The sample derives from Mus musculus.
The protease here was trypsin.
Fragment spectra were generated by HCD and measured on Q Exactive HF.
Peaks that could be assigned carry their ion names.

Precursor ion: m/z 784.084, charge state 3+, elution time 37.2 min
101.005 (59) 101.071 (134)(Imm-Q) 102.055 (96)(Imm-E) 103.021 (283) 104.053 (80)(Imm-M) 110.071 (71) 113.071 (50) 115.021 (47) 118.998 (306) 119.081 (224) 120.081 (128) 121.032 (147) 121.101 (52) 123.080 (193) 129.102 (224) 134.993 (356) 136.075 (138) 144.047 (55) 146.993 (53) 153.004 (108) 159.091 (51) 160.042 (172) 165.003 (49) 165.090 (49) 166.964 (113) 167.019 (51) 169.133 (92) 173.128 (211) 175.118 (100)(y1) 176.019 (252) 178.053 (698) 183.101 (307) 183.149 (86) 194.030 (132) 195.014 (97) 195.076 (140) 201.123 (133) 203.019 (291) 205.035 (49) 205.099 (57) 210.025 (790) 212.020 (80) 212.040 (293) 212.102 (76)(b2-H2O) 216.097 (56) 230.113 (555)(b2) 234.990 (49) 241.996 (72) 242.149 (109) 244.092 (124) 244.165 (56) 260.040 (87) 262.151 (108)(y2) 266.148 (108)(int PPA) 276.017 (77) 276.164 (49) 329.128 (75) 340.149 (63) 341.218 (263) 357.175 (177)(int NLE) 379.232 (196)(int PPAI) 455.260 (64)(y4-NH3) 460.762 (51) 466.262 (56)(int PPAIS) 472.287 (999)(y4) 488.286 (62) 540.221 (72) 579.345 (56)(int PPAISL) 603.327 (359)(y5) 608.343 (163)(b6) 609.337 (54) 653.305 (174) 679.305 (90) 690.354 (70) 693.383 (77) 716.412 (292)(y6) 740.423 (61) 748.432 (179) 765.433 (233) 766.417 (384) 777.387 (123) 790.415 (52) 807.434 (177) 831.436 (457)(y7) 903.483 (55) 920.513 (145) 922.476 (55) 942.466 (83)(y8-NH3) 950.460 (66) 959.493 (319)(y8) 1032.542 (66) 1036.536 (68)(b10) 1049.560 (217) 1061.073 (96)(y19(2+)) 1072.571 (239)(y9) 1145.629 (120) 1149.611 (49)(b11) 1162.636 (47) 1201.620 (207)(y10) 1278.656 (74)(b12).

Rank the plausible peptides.
  TQPPAISLNNLELQDLMPISR (90%)